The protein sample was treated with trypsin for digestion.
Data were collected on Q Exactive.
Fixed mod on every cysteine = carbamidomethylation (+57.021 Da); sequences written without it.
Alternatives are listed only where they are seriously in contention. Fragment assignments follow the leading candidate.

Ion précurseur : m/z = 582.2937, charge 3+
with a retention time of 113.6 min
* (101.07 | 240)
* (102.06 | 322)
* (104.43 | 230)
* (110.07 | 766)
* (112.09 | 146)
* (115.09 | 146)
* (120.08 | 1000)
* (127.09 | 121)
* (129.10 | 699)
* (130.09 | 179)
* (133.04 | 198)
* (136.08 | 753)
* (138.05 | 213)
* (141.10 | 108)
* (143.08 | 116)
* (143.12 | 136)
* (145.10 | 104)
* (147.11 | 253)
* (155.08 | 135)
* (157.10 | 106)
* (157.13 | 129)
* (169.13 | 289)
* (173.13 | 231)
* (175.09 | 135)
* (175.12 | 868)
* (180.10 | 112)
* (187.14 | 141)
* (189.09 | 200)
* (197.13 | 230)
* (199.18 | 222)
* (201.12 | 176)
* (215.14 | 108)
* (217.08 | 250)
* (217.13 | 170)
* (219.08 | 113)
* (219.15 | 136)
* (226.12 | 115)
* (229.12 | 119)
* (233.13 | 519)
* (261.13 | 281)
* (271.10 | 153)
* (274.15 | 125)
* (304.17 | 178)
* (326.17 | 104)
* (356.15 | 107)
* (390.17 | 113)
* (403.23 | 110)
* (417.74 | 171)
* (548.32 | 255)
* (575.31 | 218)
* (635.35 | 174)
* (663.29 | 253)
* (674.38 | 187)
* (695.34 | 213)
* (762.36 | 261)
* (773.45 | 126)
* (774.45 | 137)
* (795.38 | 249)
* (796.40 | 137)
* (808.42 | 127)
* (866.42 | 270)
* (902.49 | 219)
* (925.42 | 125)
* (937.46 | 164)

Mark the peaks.
175.12 [y1 +R] | 548.32 [y4 +PYL] | 635.35 [y5 +S] | 795.38 [y6 +C] | 866.42 [y7 +A] | 937.46 [y8 +A] | 695.34 [b6] | 808.42 [b7 +I] | 356.15 [int PEE] | 102.06 [immonium E] | 112.09 [immonium R-NH3] | 133.04 [immonium C(cam)] | 136.08 [immonium Y]

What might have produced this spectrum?
NPKPEEIAACSPYLR
Estimated confidence: near certain
Probably co-isolated: M[Oxidation]LEVVVTAER [z=2] - 261.13 [b2] | 390.17 [b3] | 575.31 [y5] | 674.38 [y6] | 773.45 [y7] | 902.49 [y8]